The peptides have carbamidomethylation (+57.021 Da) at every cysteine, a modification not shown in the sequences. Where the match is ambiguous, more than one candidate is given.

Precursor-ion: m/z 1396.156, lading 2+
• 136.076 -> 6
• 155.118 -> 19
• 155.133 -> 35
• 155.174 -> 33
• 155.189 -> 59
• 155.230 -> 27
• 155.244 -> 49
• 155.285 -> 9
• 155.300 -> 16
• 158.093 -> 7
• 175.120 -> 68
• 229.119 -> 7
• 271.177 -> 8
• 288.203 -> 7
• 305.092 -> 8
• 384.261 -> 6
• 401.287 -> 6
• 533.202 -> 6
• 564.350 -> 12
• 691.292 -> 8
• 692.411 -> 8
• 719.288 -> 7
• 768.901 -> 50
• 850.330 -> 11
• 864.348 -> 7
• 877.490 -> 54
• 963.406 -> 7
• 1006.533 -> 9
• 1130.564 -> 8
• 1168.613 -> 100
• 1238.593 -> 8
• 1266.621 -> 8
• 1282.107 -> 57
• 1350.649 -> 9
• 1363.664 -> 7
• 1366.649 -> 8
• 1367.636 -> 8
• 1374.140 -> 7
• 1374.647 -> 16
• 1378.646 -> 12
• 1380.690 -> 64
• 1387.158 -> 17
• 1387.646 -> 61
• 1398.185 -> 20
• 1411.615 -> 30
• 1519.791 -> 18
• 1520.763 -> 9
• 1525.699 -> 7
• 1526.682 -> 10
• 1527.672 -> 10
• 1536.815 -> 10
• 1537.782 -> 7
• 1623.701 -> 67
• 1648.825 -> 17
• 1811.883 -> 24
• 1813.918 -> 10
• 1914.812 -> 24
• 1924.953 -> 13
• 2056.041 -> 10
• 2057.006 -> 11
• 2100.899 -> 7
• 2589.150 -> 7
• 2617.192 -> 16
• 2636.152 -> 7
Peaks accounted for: 136.076 is imm Y, 158.093 is y1-NH3, 175.120 is y1, 229.119 is b2, 271.177 is y2-NH3, 288.203 is y2, 305.092 is int SGC, 384.261 is y3-NH3, 401.287 is y3, 533.202 is b5, 564.350 is y4, 691.292 is a6, 692.411 is y5, 719.288 is b6, 768.901 is y12++, 850.330 is b7, 877.490 is y7, 963.406 is b8, 1168.613 is y9, 1238.593 is y19++, 1266.621 is y10-NH3, 1282.107 is y20++, 1363.664 is y11-NH3, 1380.690 is y11, 1387.158 is precursor-H2O++, 1387.646 is precursor-NH3++, 1411.615 is b11, 1519.791 is y12-NH3, 1536.815 is y12, 1623.701 is b13, 1648.825 is y13-NH3, 1811.883 is y14-NH3, 1914.812 is b15, 1924.953 is y15-NH3, 2617.192 is b21
First choice: VESGCWMLYERPN[Deamidated]YQGQQYLLR
Probability: 98%
Modifications: deamidation on N13; Calculated mass: 2790.2894 Da; Matched intensity: 65%; Bond coverage: 15 of 21; Protein: Gamma-crystallin C (CRYGC, P07315); Location: 38-59; Neutral mass: 2790.297 Da; Stretches of unproven order: V1-E2, G4-C5, Y9-E10, P12-N13, Y14-Q15, G16-Q17

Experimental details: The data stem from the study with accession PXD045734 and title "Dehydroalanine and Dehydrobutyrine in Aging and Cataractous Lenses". The analysed material came from Homo sapiens. The digest was prepared with trypsin. Acquisition details: instrument Q Exactive, fragmentation HCD.